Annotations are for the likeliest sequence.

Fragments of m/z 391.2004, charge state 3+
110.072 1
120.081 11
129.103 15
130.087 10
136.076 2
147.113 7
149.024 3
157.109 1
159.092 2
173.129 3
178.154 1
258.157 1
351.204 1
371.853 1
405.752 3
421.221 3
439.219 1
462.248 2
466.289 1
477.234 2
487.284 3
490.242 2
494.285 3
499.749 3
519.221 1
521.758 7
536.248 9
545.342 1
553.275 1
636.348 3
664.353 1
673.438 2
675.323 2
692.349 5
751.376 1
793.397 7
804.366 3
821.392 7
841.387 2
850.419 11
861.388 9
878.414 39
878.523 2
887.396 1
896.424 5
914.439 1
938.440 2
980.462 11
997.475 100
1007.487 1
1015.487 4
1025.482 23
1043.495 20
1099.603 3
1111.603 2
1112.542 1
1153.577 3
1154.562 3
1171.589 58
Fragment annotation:
120.08 Imm-F
129.10 y1-H2O
130.09 y1-NH3
136.08 Imm-Y
147.11 y1
258.16 b2
351.20 y3
421.22 b3
490.24 internal REGF
519.22 b4-NH3
536.25 b4
636.35 y5
664.35 a5
675.32 b5-NH3
692.35 b5
751.38 y6
793.40 a6
804.37 b6-NH3
821.39 b6
850.42 a7
861.39 b7-NH3
878.41 b7
896.42 y7-H2O
914.44 y7
997.48 y8-H2O
1015.49 y8
1025.48 b8
1171.59 precursor
Best candidate: RTYDREGFK [99%]
PTMs: none
Chemical formula: C51H78N16O16
Calculated monoisotopic mass: 1170.5782 Da
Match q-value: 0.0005
Precursor neutral mass: 1170.579 Da

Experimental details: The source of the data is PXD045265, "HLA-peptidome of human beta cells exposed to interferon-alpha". The analysed material came from Homo sapiens. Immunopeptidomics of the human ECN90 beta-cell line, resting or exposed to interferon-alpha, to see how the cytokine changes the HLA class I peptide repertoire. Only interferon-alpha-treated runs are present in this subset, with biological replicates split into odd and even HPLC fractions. Sample conditions: strain: ECN90 beta-cell line; material: pancreatic beta cells; treatment: interferon-alpha; fraction: even HPLC fractions pool. The analysis was done without digesting the sample with a protease. Which instrument? Q Exactive HF.